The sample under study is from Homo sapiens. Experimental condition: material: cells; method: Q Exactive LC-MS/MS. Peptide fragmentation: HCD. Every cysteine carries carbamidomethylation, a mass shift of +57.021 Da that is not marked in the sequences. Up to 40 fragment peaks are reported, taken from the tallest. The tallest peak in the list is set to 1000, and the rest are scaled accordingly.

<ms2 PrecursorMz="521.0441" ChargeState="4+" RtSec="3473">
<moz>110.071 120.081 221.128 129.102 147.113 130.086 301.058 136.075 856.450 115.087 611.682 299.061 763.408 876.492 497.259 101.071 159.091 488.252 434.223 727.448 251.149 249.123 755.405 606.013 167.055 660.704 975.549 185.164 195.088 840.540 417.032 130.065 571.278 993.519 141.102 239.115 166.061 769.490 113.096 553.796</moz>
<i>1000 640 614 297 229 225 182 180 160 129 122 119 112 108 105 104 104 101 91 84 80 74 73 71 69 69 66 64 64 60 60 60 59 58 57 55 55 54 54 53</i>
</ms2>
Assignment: TFSRISALVIHTAIHTGEK
Confidence: 99%
Mass error: +2.1 ppm
Matched intensity: 72%
Bond coverage: 11 of 18
Measured neutral mass: 2080.147 Da
Fragment matches:
ion	m/z
H immonium	110.07
F immonium	120.08
y1-H2O	129.10
y1-NH3	130.09
y1	147.11
a2	221.13
int HT	239.12
b2	249.12
int IH	251.15
y4	434.22
y9-H2O²⁺	488.25
y9²⁺	497.26
y10²⁺	553.80
y5	571.28
y17³⁺	611.68
y18³⁺	660.70
y7	755.41
b7	763.41
y8	856.45
b8	876.49